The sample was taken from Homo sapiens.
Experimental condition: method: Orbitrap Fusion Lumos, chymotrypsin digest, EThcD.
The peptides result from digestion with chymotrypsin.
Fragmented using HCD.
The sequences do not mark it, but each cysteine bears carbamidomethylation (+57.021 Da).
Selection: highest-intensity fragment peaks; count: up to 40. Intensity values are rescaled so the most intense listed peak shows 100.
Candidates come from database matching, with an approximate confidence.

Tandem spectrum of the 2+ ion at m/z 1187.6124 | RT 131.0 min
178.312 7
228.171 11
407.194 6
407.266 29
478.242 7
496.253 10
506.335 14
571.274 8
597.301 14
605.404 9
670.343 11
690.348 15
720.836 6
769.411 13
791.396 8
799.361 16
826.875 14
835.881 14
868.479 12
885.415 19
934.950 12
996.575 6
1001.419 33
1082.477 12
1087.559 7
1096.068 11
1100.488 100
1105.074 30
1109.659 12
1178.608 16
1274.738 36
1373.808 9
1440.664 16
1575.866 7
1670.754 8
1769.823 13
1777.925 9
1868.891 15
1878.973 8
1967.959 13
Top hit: TVASHTSDSDVPSGVTEVVVKLF 0.99
Molecular formula: C104H168N26O37
Matched intensity: 85%
Bonds covered: 12 of 22
From protein: Clusterin (CLU, P10909)
Protein's organism: Homo sapiens
Marked peaks:
m/z 228.171: internal VK
m/z 407.266: y3
m/z 478.242: b5-H2O
m/z 496.253: b5
m/z 506.335: y4
m/z 571.274: internal PSGVTE
m/z 597.301: b6
m/z 605.404: y5
m/z 720.836: b15²⁺
m/z 799.361: b8
m/z 826.875: b17-H2O²⁺
m/z 835.881: b17²⁺
m/z 885.415: b18²⁺
m/z 934.950: b19²⁺
m/z 1001.419: b10
m/z 1082.477: b11-H2O
m/z 1087.559: y21²⁺
m/z 1096.068: b22-H2O²⁺
m/z 1100.488: b11
m/z 1105.074: b22²⁺
m/z 1178.608: precursor-H2O²⁺
m/z 1274.738: y12
m/z 1373.808: y13
m/z 1440.664: b15
m/z 1575.866: y15
m/z 1670.754: b17
m/z 1769.823: b18
m/z 1777.925: y17
m/z 1868.891: b19
m/z 1878.973: y18
m/z 1967.959: b20